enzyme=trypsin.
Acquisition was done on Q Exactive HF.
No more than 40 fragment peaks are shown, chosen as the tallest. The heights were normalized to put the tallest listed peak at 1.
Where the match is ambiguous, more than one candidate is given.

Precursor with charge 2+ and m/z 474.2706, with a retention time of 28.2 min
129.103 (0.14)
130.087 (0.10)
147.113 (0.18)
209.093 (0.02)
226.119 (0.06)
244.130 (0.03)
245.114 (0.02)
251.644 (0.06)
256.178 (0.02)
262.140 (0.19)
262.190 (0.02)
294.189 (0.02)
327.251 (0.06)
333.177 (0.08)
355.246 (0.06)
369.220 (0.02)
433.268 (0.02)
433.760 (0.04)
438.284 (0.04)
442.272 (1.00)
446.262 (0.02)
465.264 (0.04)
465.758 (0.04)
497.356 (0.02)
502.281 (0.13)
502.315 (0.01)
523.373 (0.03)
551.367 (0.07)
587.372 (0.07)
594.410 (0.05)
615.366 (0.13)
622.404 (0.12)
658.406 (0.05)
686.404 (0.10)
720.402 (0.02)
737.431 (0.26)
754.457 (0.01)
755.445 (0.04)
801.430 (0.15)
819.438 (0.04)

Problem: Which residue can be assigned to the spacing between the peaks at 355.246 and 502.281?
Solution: Between the peaks lies a gap of 147.035, matching methionine (M) with oxidation, for which the residue mass is 147.035.

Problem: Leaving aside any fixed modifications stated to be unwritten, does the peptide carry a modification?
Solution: Yes, specifically oxidation on M4.

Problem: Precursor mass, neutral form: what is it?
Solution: Applying (m/z − 1.00728) × 2 yields 946.527 Da.

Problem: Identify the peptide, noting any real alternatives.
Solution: RVVM[+15.9949]IADK (confidence 99%)

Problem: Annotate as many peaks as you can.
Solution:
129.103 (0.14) y1-H2O
130.087 (0.10) y1-NH3
147.113 (0.18) y1
209.093 (0.02) ?
226.119 (0.06) ?
244.130 (0.03) y2-H2O
245.114 (0.02) y2-NH3
251.644 (0.06) b4 2+
256.178 (0.02) b2
262.140 (0.19) y2
262.190 (0.02) ?
294.189 (0.02) ?
327.251 (0.06) a3
333.177 (0.08) y3
355.246 (0.06) b3
369.220 (0.02) ?
433.268 (0.02) ?
433.760 (0.04) ?
438.284 (0.04) b4-CH4SO
442.272 (1.00) p-CH4SO 2+
446.262 (0.02) y4
465.264 (0.04) p-H2O 2+
465.758 (0.04) p-NH3 2+
497.356 (0.02) ?
502.281 (0.13) b4
502.315 (0.01) ?
523.373 (0.03) ?
551.367 (0.07) b5-CH4SO
587.372 (0.07) a5
594.410 (0.05) ?
615.366 (0.13) b5
622.404 (0.12) b6-CH4SO
658.406 (0.05) a6
686.404 (0.10) b6
720.402 (0.02) ?
737.431 (0.26) b7-CH4SO
754.457 (0.01) ?
755.445 (0.04) ?
801.430 (0.15) b7
819.438 (0.04) ?